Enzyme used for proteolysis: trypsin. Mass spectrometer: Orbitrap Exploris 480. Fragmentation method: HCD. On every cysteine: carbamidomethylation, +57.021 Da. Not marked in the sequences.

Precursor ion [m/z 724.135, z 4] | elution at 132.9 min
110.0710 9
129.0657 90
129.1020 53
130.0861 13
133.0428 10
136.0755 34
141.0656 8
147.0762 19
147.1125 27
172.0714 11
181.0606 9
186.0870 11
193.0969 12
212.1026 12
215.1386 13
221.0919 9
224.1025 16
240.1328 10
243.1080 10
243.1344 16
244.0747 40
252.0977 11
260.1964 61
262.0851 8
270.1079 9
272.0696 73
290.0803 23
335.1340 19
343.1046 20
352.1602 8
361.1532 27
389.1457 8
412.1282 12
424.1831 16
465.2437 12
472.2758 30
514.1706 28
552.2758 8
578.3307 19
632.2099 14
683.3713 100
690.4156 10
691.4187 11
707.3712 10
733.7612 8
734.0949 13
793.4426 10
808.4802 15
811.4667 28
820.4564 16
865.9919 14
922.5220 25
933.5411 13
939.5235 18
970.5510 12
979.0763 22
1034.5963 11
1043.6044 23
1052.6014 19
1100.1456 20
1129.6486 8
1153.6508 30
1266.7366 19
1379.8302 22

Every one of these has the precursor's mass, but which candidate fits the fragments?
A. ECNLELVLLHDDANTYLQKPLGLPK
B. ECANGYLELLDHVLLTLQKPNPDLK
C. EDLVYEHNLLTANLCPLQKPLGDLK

It's B: ECANGYLELLDHVLLTLQKPNPDLK. Per candidate, the matched b and y ions number 2 for A, 18 for B and 2 for C.

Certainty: very high, 99%
Peak assignments: 110.0710 immonium H, 129.1020 y1-H2O, 130.0861 y1-NH3, 133.0428 immonium C(cam), 136.0755 immonium Y, 147.1125 y1, 172.0714 internal NG, 186.0870 internal AN, 193.0969 internal GY-CO, 212.1026 internal PN, 215.1386 internal LT, 221.0919 internal GY, 243.1080 internal ANG, 243.1344 internal LE, 260.1964 y2, 262.0851 a2, 272.0696 b2-H2O, 290.0803 b2, 335.1340 internal NGY, 343.1046 b3-H2O, 352.1602 internal DHV, 424.1831 internal PNPD, 465.2437 internal LDHV, 472.2758 y4, 514.1706 b5-H2O, 683.3713 y6, 690.4156 y12^2, 733.7612 y19^3, 734.0949 y19^3 isotope, 808.4802 y14^2, 811.4667 y7, 865.9919 y15^2, 939.5235 y8, 979.0763 y17^2, 1034.5963 y9-H2O, 1043.6044 y18^2, 1052.6014 y9, 1100.1456 y19^2, 1153.6508 y10, 1266.7366 y11, 1379.8302 y12